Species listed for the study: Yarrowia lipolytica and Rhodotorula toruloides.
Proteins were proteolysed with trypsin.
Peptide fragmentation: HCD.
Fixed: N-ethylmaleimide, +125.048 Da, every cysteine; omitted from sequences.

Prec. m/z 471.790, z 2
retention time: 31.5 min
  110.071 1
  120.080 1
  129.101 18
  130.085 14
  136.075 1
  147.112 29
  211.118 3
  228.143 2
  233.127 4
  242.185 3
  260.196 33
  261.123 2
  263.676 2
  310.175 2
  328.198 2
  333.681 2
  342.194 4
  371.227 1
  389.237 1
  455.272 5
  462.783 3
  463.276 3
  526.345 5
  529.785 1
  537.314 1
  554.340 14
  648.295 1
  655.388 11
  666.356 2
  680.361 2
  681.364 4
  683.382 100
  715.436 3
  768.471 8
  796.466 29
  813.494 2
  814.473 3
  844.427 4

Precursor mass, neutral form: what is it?
Neutral mass: 941.565 Da; formula: (m/z − 1.00728) × 2.

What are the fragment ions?
m/z 147.11: y1
m/z 260.20: y2
m/z 389.24: y3
m/z 715.44: y6
m/z 228.14: b2
m/z 455.27: b4
m/z 554.34: b5
m/z 683.38: b6
m/z 342.19: b6(2+)
m/z 796.47: b7
m/z 129.10: y1-18
m/z 130.09: y1-17
m/z 242.19: y2-18
m/z 371.23: y3-18
m/z 211.12: b2-17
m/z 537.31: b5-17
m/z 666.36: b6-17
m/z 333.68: b6-17(2+)
m/z 526.35: a5
m/z 655.39: a6
m/z 768.47: a7
m/z 462.78: p-18(2+)
m/z 463.28: p-17(2+)

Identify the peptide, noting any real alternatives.
ARLNVEIK, probability 0.99

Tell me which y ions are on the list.
y1, y2, y3 and y6.

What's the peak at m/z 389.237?
mz=389.237; ion=y3; description=the last 3 residues (EIK), charge 1+

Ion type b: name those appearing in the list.
b2, b4, b5, b6 and b7.

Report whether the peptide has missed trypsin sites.
Yes, 1: after R2.